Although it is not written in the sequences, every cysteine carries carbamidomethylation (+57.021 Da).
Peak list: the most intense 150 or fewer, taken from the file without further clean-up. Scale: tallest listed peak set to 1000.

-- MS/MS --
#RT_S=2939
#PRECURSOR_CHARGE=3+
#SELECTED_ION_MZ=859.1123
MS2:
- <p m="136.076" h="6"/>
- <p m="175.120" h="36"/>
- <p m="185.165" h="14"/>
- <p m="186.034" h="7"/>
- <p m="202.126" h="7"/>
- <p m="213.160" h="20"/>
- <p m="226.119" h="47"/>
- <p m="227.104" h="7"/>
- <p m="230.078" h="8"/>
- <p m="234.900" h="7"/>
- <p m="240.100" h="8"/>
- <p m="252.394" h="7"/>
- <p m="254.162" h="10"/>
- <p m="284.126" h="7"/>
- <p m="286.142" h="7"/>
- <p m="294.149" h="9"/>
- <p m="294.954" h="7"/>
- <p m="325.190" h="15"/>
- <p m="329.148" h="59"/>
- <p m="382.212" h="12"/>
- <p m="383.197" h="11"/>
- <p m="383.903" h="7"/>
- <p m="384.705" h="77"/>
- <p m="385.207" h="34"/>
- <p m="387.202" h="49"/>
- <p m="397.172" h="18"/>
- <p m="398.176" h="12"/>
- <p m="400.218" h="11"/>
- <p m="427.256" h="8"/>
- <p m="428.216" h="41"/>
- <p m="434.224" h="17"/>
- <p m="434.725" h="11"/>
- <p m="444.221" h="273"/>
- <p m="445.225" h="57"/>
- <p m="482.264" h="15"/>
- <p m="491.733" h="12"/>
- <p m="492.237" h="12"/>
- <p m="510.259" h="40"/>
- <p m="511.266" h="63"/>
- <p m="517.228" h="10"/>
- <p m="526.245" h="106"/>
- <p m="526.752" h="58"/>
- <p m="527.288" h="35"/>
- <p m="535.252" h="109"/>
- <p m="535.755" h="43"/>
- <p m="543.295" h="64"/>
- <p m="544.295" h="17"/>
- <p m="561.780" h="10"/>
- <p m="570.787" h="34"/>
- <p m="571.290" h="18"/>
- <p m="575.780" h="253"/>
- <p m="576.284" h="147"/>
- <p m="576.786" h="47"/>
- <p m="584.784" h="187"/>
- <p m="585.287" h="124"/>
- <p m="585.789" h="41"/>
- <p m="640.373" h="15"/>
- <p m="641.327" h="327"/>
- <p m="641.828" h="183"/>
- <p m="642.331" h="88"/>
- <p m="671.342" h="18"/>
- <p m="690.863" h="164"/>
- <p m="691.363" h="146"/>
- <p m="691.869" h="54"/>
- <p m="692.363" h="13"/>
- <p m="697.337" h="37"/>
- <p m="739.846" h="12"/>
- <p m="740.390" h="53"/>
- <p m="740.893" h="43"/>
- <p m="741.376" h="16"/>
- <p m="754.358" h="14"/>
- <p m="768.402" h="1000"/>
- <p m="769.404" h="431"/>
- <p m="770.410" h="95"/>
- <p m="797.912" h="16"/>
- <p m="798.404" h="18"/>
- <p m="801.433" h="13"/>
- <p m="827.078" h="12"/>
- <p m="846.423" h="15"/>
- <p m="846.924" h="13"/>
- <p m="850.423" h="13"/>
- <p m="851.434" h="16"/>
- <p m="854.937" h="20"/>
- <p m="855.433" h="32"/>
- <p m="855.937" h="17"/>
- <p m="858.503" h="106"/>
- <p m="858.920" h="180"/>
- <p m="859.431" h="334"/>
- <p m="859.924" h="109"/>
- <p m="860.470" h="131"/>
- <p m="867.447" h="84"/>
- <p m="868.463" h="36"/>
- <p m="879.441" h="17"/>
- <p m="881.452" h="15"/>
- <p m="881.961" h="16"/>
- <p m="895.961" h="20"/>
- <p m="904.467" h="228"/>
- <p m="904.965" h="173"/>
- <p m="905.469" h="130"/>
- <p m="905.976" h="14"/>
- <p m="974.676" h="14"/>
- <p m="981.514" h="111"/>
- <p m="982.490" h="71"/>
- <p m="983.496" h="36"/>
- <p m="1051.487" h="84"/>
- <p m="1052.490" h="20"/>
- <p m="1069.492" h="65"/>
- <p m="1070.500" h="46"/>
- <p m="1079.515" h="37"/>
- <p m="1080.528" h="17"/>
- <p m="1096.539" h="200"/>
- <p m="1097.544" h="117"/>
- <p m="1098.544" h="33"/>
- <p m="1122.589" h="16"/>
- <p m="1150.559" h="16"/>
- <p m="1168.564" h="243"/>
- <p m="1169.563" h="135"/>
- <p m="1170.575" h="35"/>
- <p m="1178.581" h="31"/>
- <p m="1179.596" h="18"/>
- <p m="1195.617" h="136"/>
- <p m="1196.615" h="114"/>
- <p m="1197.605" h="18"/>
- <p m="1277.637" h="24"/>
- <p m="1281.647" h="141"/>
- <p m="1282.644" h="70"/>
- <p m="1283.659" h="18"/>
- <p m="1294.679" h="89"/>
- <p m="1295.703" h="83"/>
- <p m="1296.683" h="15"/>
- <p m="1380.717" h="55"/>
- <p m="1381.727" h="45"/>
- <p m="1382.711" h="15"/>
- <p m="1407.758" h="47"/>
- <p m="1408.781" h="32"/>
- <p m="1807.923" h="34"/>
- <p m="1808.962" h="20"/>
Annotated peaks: y7 768.402; y7 13C 769.404; b12++ 641.327; y4 444.221; b11-H2O++ 575.780; b11 1168.564; b17++ 904.467; y10 1096.539; b11++ 584.784; b12++ 13C 641.828; b17++ 13C 904.965; b13++ 690.863; b11-H2O++ 13C 576.284; b13++ 13C 691.363; b12 1281.647; y11 1195.617; b11 13C 1169.563; b17++ 13C2 905.469; b11++ 13C 585.287; y10 13C 1097.544; y11 13C 1196.615; y9 981.514; b10++ 535.252; b10-H2O++ 526.245; y7 13C2 770.410; y12 1294.679; b12++ 13C2 642.331; b10-H2O 1051.487; b8 867.447; y7++ 384.705; b12 13C 1282.644; b10 1069.492; y5 543.295; b4 511.266; internal QEA 329.148; b10-H2O++ 13C 526.752; y4 13C 445.225; b13 1380.717; b13++ 13C2 691.869; b14++ 740.390; y3 387.202; internal PQ 226.119; y13 1407.758; b11-H2O++ 13C2 576.786; b10 13C 1070.500; b13 13C 1381.727; b10++ 13C 535.755; b14++ 13C 740.893; b11++ 13C2 585.789; internal VVDN 428.216; b6 697.337; y10-NH3 1079.515; y1 175.120; b11 13C2 1170.575; y7++ 13C 385.207; b17 1807.923; y10 13C2 1098.544; b16++ 13C 855.433; y11-NH3 1178.581; y12-NH3 1277.637; internal VI 213.160; b16++ 854.937; b10-H2O 13C 1052.490; b17-NH3++ 895.961; y6 671.342; y5 13C 544.295; b8++ 434.224; b16++ 13C2 855.937; b11-H2O 1150.559; b15++ 797.912; b16-NH3++ 846.423; y9-H2O++ 482.264; internal VPQ 325.190; b17++ 13C3 905.976; b7 754.358; internal VI-CO 185.165; b8-NH3 850.423; b16-NH3++ 13C 846.924; internal PQVG 382.212; b9++ 491.733; b9++ 13C 492.237; b8++ 13C 434.725; b2 254.162; internal IVVD 427.256; internal DN 230.078; internal DGI 286.142
Top candidate: RPQEADGIDSVIVVDNVPQVGPDR
Certainty: secure, 99%
PTMs: none
Chemical formula: C109H179N33O39
Calculated monoisotopic mass: 2574.3038 Da
Mass error: +4.4 ppm
Intensity explained: 81%
Backbone bonds with an ion: 19 of 23
Order not shown by the fragments: R1-P2, Q3-E4, A5-D6, P22-D23

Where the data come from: The sample was obtained from Homo sapiens. Ions fragmented via HCD.